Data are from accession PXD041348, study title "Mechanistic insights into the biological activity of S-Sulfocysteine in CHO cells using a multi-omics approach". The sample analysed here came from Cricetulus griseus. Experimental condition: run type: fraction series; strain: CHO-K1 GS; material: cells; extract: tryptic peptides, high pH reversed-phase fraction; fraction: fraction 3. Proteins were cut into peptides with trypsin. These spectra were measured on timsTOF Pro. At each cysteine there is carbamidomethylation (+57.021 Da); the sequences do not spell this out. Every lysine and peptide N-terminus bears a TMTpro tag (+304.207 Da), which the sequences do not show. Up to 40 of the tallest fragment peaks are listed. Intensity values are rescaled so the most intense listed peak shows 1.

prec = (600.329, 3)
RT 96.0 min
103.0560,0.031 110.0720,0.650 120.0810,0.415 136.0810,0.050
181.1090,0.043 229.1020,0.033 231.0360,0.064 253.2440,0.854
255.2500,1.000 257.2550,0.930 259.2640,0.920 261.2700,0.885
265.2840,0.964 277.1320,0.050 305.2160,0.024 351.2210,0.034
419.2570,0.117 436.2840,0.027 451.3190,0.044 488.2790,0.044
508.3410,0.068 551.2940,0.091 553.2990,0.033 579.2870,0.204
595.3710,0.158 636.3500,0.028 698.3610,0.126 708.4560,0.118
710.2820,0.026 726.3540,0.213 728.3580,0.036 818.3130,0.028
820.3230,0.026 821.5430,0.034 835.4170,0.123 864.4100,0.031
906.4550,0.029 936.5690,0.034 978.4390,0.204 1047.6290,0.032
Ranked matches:
1. NCFHDILSGK (confidence 99%)
Elemental formula: C67[13C]14H129N17[15N]4O22S; Theoretical neutral mass: 1797.9693 Da; Cleavages seen: 9 of 9; Protein match: Monofunctional C1-tetrahydrofolate synthase, mitochondrial (Mthfd1l, G3GU10); Species: Cricetulus griseus; Specificity: one end was not made by the enzyme; Stretches of unproven order: none
Ions assigned: 110.0720 = imm(H), 120.0810 = imm(F), 305.2160 = tag ion, 419.2570 = b1, 451.3190 = y1, 508.3410 = y2, 551.2940 = a2, 579.2870 = b2, 595.3710 = y3, 698.3610 = a3, 708.4560 = y4, 726.3540 = b3, 821.5430 = y5, 936.5690 = y6, 978.4390 = b5